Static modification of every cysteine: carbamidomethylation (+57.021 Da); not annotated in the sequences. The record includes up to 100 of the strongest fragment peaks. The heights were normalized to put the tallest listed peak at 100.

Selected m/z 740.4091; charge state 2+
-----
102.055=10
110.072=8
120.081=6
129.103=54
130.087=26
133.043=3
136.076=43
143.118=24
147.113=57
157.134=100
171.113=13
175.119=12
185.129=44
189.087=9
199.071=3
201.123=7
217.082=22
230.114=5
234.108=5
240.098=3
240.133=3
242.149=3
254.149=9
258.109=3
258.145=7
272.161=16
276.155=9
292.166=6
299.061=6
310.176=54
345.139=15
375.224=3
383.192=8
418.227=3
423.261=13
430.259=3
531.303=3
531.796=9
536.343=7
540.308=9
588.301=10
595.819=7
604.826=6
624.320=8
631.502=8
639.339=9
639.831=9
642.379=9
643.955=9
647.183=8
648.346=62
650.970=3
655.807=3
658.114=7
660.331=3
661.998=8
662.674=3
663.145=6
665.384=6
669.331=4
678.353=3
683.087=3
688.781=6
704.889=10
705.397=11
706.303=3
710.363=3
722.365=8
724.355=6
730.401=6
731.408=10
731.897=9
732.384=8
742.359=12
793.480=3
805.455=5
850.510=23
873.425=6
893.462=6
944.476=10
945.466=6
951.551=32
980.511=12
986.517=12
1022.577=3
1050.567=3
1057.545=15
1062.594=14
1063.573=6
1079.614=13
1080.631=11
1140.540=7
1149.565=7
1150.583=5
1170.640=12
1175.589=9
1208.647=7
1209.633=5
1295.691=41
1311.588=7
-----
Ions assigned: {"147.113": "y1", "310.176": "y2", "423.261": "y3", "536.343": "y4", "665.384": "y5", "793.480": "y6", "850.510": "y7", "951.551": "y8", "1079.614": "y9", "540.308": "y9^2", "1208.647": "y10", "604.826": "y10^2", "1295.691": "y11", "648.346": "y11^2", "704.889": "y12^2", "185.129": "b2", "272.161": "b3", "944.476": "b9", "1057.545": "b10", "1170.640": "b11", "129.103": "y1-H2O", "130.087": "y1-NH3", "292.166": "y2-H2O", "1062.594": "y9-NH3", "531.303": "y9-H2O^2", "531.796": "y9-NH3^2", "595.819": "y10-H2O^2", "639.339": "y11-H2O^2", "639.831": "y11-NH3^2", "254.149": "b3-H2O", "383.192": "b4-H2O", "669.331": "b7-H2O", "157.134": "a2", "731.408": "precursor-H2O^2", "731.897": "precursor-NH3^2", "189.087": "internal SE-CO", "199.071": "internal SE-H2O", "201.123": "internal IS", "217.082": "internal SE", "230.114": "internal QT", "240.098": "internal EQ-H2O", "240.133": "internal KE-H2O", "258.109": "internal EQ", "258.145": "internal KE", "345.139": "internal SEQ", "102.055": "imm. E", "136.076": "imm. Y"}
Match: AISEQTGKELLYK, probability 99%
Modifications: none
Intensity explained: 70%
Bonds covered: 12 of 12
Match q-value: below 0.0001
Order not fixed by the main ion series: none

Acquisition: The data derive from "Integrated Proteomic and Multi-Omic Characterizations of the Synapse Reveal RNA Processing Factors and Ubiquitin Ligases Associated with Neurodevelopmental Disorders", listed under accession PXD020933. Species in the dataset: Homo sapiens and Mus musculus. Recorded for this sample: strain: hiPSC-derived induced neurons; material: induced neurons; time: 3 weeks; extract: postsynaptic density fraction. Proteins were proteolysed with trypsin. Spectra from Q Exactive, fragmentation method HCD.